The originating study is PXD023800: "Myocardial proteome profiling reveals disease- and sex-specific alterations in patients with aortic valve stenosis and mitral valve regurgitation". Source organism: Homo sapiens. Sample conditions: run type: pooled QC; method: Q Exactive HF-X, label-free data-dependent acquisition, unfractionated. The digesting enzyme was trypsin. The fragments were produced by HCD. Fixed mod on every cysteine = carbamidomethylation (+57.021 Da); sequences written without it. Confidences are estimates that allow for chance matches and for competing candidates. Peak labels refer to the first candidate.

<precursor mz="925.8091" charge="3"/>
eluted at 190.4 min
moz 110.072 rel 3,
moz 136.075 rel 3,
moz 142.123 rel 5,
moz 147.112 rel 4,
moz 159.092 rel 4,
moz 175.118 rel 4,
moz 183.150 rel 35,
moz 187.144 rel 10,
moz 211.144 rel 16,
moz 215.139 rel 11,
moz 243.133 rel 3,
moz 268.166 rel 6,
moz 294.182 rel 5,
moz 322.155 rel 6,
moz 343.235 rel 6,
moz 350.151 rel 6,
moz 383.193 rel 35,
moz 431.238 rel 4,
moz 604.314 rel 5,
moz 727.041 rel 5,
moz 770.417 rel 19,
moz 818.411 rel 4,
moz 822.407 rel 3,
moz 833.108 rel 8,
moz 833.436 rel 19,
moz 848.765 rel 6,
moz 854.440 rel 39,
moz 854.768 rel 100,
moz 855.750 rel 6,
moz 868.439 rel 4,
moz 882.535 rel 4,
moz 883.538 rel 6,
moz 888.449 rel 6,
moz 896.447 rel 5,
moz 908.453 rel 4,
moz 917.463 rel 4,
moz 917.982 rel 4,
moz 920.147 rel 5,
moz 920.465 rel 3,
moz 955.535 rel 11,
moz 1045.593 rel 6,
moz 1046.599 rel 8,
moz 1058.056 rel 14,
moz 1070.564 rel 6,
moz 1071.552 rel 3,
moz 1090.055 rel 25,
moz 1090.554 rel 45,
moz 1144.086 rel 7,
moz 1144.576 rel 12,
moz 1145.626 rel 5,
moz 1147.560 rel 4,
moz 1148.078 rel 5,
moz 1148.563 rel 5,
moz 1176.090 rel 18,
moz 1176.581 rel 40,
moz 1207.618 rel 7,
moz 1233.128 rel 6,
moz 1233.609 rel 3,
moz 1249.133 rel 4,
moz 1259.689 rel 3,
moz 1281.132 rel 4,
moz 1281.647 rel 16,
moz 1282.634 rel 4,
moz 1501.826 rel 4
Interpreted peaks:
ion	m/z
y1	175.118
y4	431.238
y7	770.417
y9	955.535
y10	1070.564
y11	1207.618
y11^2+	604.314
y14^2+	818.411
y19^2+	1090.055
y20^2+	1147.560
y21^2+	1176.090
y23^2+	1281.132
b2	215.139
y19-CH4SO^2+	1058.056
y21-CH4SO^2+	1144.086
b3-H2O	294.182
a2	187.144
parent-NH3^3+	920.147
internal PIG	268.166
internal PIGD	383.193
imm. H	110.072
imm. W	159.092
y19^2+ 13C	1090.554
Peptide: LTPIGDPTM(+15.99)VVEWLHDGKPLEAANR (very likely, 90%)
Modifications: oxidation on M9; Formula: C123H195N33O38S; Error: -0.2 ppm; Taxon: Homo sapiens; Order taken from the database: L1-T2, P3-I4, P7-V11, E12-L14, G17-K18, P19-E21, A22-N24